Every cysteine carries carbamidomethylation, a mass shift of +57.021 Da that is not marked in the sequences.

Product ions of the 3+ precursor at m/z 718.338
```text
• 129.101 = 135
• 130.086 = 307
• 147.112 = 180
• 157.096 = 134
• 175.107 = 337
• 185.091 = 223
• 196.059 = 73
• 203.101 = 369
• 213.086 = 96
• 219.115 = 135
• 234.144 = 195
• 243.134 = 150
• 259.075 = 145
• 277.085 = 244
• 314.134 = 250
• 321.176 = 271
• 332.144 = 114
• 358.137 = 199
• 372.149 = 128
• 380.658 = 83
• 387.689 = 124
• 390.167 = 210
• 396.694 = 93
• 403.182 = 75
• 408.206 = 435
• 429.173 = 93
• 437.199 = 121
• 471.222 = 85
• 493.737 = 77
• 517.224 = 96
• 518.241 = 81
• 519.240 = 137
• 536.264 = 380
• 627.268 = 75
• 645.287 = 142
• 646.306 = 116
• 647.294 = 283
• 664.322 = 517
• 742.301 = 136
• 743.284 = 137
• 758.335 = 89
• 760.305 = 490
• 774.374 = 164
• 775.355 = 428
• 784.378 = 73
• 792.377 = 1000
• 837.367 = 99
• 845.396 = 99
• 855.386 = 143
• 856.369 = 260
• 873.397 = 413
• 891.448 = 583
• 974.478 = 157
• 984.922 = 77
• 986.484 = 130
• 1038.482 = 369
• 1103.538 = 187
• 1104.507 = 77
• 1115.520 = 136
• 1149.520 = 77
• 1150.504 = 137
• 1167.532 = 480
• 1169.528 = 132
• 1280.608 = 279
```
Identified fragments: 792.377: y7+, 891.448: y8+, 664.322: y6+, 760.305: b7+, 1167.532: y10+, 408.206: y4+, 775.355: y7-NH3+, 873.397: b8+, 536.264: y5+, 1038.482: y9+, 203.101: b2+, 175.107: a2+, 130.086: y1-NH3+, 647.294: y6-NH3+, 1280.608: y11+, 321.176: y3+, 856.369: b8-NH3+, 314.134: b3-H2O+, 277.085: internal EM(ox), 185.091: b2-H2O+, 390.167: internal IEM(ox), 358.137: internal NQD, 234.144: y2+, 147.112: y1+, 774.374: y7-H2O+, 243.134: internal IE, 259.075: internal EM(ox)-H2O, 855.386: b8-H2O+, 645.287: b6+, 743.284: b7-NH3+, 1150.504: y10-NH3+, 519.240: y5-NH3+, 1115.520: b10+, 742.301: b7-H2O+, 129.101: y1-H2O+, 986.484: b9+, 387.689: y7-H2O++, 646.306: y6-H2O+, 332.144: b3+, 845.396: a8+, 517.224: b5+, 396.694: y7++, 429.173: internal ANQD, 1149.520: y10-H2O+, 627.268: b6-H2O+, 403.182: b4+
Top candidate: TTEANQDIIEM(ox)VQQQSSSK
Reliability: 99%
Other contenders: n/a
Mods: oxidation on M11
Monoisotopic mass: 2151.9954 Da
Intensity explained: 86%
Bonds covered: 17 of 18
Measured neutral mass: 2151.992 Da

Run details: Sample species: Caenorhabditis elegans. Recorded for this sample: material: embryos; treatment: heat stress (26 °C); extract: GFP-Trap immunoprecipitation. Proteolysis: trypsin. Instrument: Orbitrap Exploris 480; fragmentation: HCD.